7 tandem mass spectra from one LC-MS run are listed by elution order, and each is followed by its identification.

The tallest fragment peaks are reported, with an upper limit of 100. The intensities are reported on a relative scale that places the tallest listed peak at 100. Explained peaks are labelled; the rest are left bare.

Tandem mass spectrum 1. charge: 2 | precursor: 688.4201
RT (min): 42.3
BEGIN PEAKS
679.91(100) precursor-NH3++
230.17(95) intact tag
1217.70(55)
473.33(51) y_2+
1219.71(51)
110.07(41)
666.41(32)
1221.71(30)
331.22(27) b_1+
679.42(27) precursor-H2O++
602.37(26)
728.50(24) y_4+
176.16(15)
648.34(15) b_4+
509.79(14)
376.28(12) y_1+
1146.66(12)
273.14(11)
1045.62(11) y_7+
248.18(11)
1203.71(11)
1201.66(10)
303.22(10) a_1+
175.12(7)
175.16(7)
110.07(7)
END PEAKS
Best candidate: [TMT6plex]-TTSEVRPK[TMT6plex], 95%

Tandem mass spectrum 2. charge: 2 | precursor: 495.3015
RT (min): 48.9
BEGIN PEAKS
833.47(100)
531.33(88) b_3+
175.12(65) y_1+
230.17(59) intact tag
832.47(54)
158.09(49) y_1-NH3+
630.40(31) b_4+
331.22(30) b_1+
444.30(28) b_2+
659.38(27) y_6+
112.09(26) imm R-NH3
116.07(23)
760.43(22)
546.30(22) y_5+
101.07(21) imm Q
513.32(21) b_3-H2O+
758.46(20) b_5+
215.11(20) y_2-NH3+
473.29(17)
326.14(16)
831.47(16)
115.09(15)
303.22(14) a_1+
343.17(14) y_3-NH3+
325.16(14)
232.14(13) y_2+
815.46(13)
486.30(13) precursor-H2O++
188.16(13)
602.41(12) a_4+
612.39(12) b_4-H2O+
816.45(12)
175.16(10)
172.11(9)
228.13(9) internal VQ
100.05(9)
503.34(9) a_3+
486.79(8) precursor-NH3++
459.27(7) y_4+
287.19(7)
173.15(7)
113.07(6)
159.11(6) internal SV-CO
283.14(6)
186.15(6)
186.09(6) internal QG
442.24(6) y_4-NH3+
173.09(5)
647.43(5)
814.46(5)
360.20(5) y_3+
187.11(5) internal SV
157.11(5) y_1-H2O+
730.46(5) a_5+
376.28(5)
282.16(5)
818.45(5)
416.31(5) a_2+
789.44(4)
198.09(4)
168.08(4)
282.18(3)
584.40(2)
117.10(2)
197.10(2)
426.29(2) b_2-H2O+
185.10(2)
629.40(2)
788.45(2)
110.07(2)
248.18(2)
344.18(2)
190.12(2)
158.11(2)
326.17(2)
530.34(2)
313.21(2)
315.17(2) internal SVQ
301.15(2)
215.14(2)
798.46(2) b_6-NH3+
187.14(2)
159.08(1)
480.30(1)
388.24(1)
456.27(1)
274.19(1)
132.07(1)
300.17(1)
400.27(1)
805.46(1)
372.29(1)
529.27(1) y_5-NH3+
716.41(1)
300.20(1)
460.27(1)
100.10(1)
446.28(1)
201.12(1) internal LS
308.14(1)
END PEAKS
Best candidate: [TMT6plex]-TLSVQGR, 99%

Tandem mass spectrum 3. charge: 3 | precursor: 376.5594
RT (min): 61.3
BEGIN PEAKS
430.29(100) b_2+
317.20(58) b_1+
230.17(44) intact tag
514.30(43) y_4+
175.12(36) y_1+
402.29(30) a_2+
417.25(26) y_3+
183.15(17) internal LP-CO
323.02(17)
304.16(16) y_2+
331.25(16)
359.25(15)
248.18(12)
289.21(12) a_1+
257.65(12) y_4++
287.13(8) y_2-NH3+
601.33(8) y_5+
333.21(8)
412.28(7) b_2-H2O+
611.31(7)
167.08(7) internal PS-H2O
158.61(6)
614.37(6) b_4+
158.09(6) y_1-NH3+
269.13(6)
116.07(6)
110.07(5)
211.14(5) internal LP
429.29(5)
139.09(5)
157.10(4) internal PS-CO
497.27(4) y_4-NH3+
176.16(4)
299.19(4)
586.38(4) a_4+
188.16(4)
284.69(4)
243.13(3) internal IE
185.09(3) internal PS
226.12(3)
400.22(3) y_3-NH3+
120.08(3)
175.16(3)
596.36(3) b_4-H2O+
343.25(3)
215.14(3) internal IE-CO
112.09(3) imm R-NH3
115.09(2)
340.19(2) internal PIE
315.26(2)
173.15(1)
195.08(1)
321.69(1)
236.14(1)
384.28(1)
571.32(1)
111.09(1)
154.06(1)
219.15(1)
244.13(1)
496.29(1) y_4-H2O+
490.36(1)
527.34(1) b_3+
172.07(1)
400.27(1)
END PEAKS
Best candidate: [TMT6plex]-SLPSPIER, 99%

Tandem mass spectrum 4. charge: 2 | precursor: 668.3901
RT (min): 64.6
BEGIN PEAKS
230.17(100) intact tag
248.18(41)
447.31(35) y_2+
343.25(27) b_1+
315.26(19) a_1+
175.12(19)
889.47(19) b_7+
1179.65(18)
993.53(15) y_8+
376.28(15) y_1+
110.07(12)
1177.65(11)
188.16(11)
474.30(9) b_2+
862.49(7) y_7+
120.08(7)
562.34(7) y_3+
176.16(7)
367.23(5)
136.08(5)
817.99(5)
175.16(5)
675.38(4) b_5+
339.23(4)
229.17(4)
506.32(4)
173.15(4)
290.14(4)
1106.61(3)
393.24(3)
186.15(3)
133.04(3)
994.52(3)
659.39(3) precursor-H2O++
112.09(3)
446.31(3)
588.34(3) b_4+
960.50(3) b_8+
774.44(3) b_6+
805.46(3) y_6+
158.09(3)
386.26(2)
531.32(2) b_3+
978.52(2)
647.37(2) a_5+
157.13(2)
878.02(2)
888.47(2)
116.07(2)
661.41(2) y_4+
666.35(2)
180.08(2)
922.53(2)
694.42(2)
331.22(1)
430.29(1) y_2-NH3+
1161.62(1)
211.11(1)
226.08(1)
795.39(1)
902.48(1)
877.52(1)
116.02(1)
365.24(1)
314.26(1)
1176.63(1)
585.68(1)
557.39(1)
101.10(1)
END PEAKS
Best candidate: [TMT6plex]-IMGGSVDAK[TMT6plex], 99%

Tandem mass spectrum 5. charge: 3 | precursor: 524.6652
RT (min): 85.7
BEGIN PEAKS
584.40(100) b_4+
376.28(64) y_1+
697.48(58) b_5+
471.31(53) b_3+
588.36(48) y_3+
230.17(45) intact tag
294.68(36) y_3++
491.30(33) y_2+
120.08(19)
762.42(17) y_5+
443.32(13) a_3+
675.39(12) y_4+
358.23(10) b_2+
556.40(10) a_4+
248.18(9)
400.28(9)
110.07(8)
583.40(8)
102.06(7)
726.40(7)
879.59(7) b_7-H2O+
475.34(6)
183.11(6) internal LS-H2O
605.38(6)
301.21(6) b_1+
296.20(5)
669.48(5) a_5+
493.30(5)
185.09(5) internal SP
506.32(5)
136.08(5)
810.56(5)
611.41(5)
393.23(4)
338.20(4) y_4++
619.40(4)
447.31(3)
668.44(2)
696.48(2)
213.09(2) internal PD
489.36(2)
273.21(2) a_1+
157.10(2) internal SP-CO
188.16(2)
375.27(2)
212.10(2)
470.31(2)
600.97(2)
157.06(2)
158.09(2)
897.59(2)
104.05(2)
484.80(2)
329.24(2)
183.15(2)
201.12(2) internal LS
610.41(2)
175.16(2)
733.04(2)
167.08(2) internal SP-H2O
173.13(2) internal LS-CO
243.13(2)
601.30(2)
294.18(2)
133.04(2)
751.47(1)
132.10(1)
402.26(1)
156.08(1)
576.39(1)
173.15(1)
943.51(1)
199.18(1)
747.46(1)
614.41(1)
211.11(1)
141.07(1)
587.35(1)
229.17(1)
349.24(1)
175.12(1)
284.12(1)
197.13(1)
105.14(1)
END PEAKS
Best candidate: [TMT6plex]-AGLLLLSSPDK[TMT6plex], 99%

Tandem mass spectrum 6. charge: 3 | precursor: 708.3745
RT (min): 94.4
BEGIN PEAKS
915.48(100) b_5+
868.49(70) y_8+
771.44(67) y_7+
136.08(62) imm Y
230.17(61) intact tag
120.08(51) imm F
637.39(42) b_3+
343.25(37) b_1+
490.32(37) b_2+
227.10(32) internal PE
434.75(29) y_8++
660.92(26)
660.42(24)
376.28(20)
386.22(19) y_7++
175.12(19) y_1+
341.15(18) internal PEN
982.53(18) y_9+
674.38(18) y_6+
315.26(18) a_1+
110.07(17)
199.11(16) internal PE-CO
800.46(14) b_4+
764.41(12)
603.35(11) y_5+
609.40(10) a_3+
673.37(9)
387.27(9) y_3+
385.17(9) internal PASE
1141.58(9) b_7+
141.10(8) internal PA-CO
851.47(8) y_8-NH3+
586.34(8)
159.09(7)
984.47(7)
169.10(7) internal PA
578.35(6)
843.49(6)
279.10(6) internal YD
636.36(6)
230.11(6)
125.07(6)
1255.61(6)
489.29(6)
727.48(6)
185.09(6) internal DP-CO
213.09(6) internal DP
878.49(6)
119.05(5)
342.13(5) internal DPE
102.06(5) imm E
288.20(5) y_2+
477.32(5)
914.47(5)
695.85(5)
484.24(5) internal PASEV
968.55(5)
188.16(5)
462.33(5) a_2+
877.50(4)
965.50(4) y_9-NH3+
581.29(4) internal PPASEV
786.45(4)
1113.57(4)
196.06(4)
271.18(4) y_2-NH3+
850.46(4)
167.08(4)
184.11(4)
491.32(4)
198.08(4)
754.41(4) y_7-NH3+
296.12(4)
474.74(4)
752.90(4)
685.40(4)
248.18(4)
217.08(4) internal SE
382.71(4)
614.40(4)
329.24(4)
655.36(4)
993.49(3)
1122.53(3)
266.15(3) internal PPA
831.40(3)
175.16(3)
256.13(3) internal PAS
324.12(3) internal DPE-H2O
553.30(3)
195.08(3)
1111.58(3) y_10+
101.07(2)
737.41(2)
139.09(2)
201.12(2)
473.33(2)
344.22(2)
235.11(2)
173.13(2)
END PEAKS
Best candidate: [TMT6plex]-IFFYDPENPPASEVIR, 99%

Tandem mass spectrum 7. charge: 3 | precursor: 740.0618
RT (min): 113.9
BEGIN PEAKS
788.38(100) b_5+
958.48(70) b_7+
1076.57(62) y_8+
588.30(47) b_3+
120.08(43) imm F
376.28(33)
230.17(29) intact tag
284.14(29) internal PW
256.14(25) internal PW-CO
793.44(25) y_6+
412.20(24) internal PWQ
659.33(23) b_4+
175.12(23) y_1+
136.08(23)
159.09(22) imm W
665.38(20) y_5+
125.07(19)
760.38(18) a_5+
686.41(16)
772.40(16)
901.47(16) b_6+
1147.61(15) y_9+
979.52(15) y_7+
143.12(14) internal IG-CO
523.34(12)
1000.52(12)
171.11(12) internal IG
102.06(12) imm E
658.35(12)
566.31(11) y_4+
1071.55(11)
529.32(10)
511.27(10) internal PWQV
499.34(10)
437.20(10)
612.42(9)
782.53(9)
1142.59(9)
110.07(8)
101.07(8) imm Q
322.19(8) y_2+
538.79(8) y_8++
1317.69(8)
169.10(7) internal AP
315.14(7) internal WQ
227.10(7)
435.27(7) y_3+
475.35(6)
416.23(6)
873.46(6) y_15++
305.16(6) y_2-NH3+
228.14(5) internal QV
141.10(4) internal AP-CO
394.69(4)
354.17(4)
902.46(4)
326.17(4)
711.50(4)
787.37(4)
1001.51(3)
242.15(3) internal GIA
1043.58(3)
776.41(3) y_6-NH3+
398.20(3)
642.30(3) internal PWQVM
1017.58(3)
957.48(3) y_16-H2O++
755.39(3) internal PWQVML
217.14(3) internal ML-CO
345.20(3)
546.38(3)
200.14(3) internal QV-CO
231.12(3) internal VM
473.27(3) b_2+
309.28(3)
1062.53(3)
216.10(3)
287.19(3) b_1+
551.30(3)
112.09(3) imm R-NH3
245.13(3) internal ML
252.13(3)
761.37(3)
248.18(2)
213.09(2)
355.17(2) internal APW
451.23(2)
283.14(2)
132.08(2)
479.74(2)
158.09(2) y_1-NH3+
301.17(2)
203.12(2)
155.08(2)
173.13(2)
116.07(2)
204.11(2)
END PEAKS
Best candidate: [TMT6plex]-GWDAEIGIAPWQVMLFR, 99%

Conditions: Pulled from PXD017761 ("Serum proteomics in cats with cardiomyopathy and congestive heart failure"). This sample is of Felis catus origin. The study looks for serum protein biomarkers of feline primary cardiomyopathy with congestive heart failure. Serum from cats with cardiomyopathy and congestive heart failure, cats with asymptomatic cardiomyopathy and healthy cats was compared by TMT-based quantitative proteomics. Each run is a TMT sixplex pool of five samples plus a pooled internal standard. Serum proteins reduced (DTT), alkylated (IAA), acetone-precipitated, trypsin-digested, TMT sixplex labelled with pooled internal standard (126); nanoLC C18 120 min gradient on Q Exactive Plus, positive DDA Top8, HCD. Digestion of the proteins employed trypsin.